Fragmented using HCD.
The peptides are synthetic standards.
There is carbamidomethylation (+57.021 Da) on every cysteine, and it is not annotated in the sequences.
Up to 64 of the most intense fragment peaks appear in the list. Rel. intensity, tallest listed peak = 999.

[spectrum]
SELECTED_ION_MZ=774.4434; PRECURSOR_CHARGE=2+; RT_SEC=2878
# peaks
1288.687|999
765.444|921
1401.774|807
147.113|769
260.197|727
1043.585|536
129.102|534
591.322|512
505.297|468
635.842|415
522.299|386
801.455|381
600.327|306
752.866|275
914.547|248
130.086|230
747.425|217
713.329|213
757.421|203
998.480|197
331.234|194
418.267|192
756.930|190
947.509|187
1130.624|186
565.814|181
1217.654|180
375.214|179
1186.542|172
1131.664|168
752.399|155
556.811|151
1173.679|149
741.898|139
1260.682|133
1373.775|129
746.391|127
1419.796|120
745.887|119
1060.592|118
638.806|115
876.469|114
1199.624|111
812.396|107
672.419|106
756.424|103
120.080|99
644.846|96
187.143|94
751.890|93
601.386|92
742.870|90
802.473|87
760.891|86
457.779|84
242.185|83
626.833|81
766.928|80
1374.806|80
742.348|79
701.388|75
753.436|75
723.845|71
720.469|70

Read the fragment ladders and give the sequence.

Precursor neutral mass is 1546.872 Da (m/z 774.4434, charge state 2+).

For the y series, read from the C-terminus and start from water plus a proton (19.018):
y1 147.113: +128.095 = K
y2 260.197: +113.084 = L/I
y3 331.234: +71.037 = A
y4 418.267: +87.033 = S
y5 505.297: +87.030 = S
y7 747.425: +242.128 = a gap (could be E + L/I, or K + N, in either order)
y8 876.469: +129.044 = E
y9 947.509: +71.040 = A
y10 1060.592: +113.083 = L/I
y11 1173.679: +113.087 = L/I
Step from the last y ion to MH+: 374.20 = a gap, left open

Stepping through the b ions from the N-terminus, beginning from a proton (1.007):
b? 375.214: +374.207 = a gap, left open
b? 601.386: +226.172 = tentatively L/I + L/I
b? 672.419: +71.033 = A
b? 801.455: +129.036 = E
b? 914.547: +113.092 = L/I
b? 1043.585: +129.038 = E
b? 1130.624: +87.039 = S
b? 1217.654: +87.030 = S
b? 1288.687: +71.033 = A
b? 1401.774: +113.087 = L/I
Final b -> MH+ less water: 128.09 = K

Combined: [374.207]LLAELESSALK. These steps give only the mass of each gap. Mass does not tell L from I, so L stands for either.

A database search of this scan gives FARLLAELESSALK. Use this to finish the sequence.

374.207: FAR, 374.207 by calculation
Whole peptide: calculated 1546.872 Da, measured 1546.872.

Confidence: very high, 99%
Interpreted peaks: F immonium = 120.080, y1-H2O = 129.102, y1-NH3 = 130.086, y1 = 147.113, y2-H2O = 242.185, y2 = 260.197, y3 = 331.234, b3 = 375.214, y4 = 418.267, b8^2+ = 457.779, y5 = 505.297, b9^2+ = 522.299, b10-H2O^2+ = 556.811, b10^2+ = 565.814, b11-H2O^2+ = 600.327, b5 = 601.386, b12-H2O^2+ = 635.842, b12^2+ = 644.846, b6 = 672.419, b13^2+ = 701.388, y7 = 747.425, precursor-H2O^2+ = 765.444, b7 = 801.455, y8 = 876.469, b8 = 914.547, y9 = 947.509, b9 = 1043.585, y10 = 1060.592, b10 = 1130.624, y11 = 1173.679, b11 = 1217.654, b12 = 1288.687, a13 = 1373.775, b13 = 1401.774